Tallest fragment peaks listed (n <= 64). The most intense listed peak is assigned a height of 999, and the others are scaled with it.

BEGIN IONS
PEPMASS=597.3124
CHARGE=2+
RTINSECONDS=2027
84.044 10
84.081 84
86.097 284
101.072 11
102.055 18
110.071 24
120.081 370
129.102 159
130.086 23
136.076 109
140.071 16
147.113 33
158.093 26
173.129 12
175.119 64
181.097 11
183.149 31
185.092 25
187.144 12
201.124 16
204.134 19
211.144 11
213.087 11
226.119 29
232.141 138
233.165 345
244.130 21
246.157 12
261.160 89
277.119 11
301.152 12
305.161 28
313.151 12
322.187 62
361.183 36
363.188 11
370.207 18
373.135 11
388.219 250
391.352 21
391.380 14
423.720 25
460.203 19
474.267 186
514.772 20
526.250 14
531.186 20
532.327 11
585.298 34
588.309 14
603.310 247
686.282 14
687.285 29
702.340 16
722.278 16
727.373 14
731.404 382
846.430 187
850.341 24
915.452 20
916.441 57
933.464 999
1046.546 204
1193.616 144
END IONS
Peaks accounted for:
933.464 → y8
731.404 → y6
120.081 → F immonium
233.165 → a2
86.097 → L/I immonium
603.310 → y5
1046.546 → y9
846.430 → y7
474.267 → y4
1193.616 → precursor
232.141 → y2
261.160 → b2
84.081 → K-17 immonium
175.119 → y1
916.441 → y8-17
361.183 → y3
585.298 → y5-18
158.093 → y1-17
423.720 → y7^2
244.130 → internal-DK
514.772 → y9-18^2
915.452 → y8-18
460.203 → internal-SDKE
102.055 → E immonium
201.124 → internal-LS
702.340 → b6-18
588.309 → precursor-18^2
173.129 → internal-LS-28
84.044 → E-18 immonium
Likeliest peptide: FLSDKELEGR - high, 99%
Modifications: none; Molecular formula: C52H84N14O18; Bonds covered: 9 of 9; Source protein: MotB (motB, Q56332); Position in protein: 147-156; Residues the ladder does not order: none

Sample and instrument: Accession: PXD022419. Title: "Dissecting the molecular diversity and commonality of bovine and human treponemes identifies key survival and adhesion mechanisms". Experimental condition: organism: Treponema phagedenis; material: cell pellet. Proteins were proteolysed with trypsin. Instrument: Q Exactive.